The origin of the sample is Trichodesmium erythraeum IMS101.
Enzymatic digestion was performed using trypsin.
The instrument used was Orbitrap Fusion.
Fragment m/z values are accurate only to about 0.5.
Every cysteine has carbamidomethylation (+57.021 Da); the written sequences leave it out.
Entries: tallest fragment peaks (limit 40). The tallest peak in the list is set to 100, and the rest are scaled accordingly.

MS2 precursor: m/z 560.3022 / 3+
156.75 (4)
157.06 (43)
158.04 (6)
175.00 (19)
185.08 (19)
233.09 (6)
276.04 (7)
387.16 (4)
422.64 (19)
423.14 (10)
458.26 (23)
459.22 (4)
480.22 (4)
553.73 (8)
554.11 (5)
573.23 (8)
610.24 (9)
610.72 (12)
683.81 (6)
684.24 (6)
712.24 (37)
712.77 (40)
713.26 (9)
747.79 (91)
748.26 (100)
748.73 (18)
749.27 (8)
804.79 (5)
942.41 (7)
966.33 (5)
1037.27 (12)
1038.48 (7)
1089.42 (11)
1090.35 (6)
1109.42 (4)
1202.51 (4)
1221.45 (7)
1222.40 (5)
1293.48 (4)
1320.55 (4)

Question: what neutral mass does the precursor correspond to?
Neutral mass = 3 × (m/z − 1.00728) = 1677.885 Da.

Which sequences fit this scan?
ALAGFLFDRDDALVR
Certainty: 99%

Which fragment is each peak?
157.06	a2 or y1-H2O
175.00	y1
185.08	b2
387.16	y3
422.64	y7²⁺
458.26	y4
459.22	y4 isotope
480.22	y8²⁺
610.72	y10²⁺
684.24	y11²⁺
712.77	y12²⁺
748.26	y13²⁺
804.79	y14²⁺
942.41	y8-NH3
1089.42	y9-NH3 or b10-NH3
1202.51	y10-NH3
1221.45	b11
1222.40	b11 isotope

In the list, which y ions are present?
y1, y3, y4, y7, y8, y10, y11, y12, y13 and y14.

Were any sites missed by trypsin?
1 in total, after R9.

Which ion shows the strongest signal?
The annotation at m/z 748.26 is y13²⁺, which stands for the last 13 residues (AGFLFDRDDALVR), charge 2+.

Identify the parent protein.
Chaperone protein ClpB (clpB, Q10YU4), residues 655 to 669.